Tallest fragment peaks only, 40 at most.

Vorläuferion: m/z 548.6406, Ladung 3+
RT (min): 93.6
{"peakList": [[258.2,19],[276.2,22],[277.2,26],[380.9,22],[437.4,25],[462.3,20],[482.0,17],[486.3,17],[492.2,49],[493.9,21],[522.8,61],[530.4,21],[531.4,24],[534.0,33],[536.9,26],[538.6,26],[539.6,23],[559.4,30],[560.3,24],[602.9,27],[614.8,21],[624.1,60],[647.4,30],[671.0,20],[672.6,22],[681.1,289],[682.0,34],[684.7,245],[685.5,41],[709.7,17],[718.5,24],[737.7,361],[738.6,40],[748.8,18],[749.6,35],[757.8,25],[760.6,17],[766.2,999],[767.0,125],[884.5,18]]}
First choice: IGLNEMILLGKGEEK - 99%
Modified residues: none
Molecular formula: C72H126N18O23S
Theoretical neutral mass: 1642.8964 Da
Intensity explained: 73%
Bonds covered: 12 of 14
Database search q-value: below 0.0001
From protein: Ribonuclease 3 (rnc, A6QGD3)
Organism: Staphylococcus aureus
Fragment matches: y2 = 276.2, y7^2 = 380.9, y8^2 = 437.4, y4 = 462.3, y9^2 = 493.9, y10^2 = 559.4, y11^2 = 624.1, y6 = 647.4, y12^2 = 681.1, b13^2 = 684.7, y13^2 = 737.7, b14^2 = 749.6, y14^2 = 766.2, b8 = 884.5

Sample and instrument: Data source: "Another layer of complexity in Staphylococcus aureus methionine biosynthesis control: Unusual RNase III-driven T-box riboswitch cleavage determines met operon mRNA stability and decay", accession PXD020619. Species: Staphylococcus aureus subsp. aureus str. Newman. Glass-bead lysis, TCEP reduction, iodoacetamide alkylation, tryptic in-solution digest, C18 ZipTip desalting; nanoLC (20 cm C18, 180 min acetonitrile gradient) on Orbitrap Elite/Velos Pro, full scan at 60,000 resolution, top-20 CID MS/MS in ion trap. Digest: trypsin. The experiment used CID for fragmentation. MS2 resolution: low (0.5 m/z tolerance).